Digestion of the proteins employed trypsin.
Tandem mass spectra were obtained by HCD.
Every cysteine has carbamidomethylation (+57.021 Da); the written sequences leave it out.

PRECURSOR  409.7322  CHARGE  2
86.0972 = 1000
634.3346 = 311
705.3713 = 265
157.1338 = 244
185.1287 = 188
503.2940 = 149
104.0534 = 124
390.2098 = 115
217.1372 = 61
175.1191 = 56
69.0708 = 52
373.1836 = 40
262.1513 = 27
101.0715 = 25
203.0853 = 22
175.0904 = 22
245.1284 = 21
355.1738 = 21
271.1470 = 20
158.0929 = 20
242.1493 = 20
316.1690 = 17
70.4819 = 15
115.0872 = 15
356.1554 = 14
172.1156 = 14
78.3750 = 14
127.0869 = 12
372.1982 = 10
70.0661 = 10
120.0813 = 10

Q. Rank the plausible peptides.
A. IAMIQSR
Estimated confidence: near certain, 99%
Close rivals: nothing close

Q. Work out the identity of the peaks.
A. 86.0972 immonium L/I | 101.0715 immonium Q | 104.0534 immonium M | 157.1338 a2 | 158.0929 y1-NH3 | 175.0904 internal-AM-CO | 175.1191 y1 | 185.1287 b2 | 203.0853 internal-AM | 242.1493 internal-IQ | 262.1513 y2 | 316.1690 b3 | 372.1982 y3-H2O | 373.1836 y3-NH3 | 390.2098 y3 | 503.2940 y4 | 634.3346 y5 | 705.3713 y6

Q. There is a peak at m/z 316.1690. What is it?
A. The identity of the m/z 316.1690 peak is b3: the first 3 residues (IAM), charge 1+.

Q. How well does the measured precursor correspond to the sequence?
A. The calculated m/z comes out at 409.7313, for an error of +2.2 ppm.

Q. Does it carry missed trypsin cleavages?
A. None present.

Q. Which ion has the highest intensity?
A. The ion immonium L/I accounts for m/z 86.0972: the immonium ion of leucine or isoleucine.